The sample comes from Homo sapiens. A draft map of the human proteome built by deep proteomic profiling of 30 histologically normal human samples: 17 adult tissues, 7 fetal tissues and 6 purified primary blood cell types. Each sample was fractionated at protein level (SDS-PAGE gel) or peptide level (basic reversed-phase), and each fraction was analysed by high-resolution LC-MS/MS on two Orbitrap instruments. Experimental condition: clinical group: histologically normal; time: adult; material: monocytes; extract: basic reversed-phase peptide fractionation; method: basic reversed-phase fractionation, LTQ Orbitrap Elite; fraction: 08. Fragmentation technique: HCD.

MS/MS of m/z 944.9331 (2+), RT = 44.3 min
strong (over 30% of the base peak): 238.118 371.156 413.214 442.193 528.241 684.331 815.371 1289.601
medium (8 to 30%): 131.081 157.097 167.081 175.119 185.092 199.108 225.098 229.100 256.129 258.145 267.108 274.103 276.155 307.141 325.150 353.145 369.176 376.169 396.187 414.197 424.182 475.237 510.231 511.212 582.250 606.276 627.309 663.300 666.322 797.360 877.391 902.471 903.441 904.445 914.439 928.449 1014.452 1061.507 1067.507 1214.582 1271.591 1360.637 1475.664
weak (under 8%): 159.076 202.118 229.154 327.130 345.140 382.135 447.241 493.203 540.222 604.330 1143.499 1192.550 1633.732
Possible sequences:
* SAPSADAPMFVMGVN[+0.9840]HEK (99%)
Modified residues: deamidation on N15 | Calculated monoisotopic mass: 1887.8495 Da | Precursor mass error: +1.1 ppm | Backbone bonds with an ion: 14 of 17 | Stretches of unproven order: S1-A2, S4-A5, E17-K18
Fragment matches:
276.155	y2
413.214	y3
528.241	y4
627.309	y5
684.331	y6
815.371	y7
914.439	y8
1061.507	y9
1192.550	y10
1289.601	y11
1360.637	y12
1475.664	y13
1633.732	y15
159.076	b2
256.129	b3
414.197	b5
258.145	y2-H2O
510.231	y4-H2O
666.322	y6-H2O
797.360	y7-H2O
1271.591	y11-H2O
238.118	b3-H2O
325.150	b4-H2O
396.187	b5-H2O
511.212	b6-H2O
582.250	b7-H2O
131.081	a2
157.097	int GV
167.081	int PS-H2O
185.092	int PS
229.100	int PM
267.108	int HE
274.103	int SAD
345.140	int SADA
371.156	int PSAD
376.169	int PMF
382.135	int N[+0.9840]HE
442.193	int PSADA
475.237	int PMFV
606.276	int PMFVM
663.300	int PMFVMG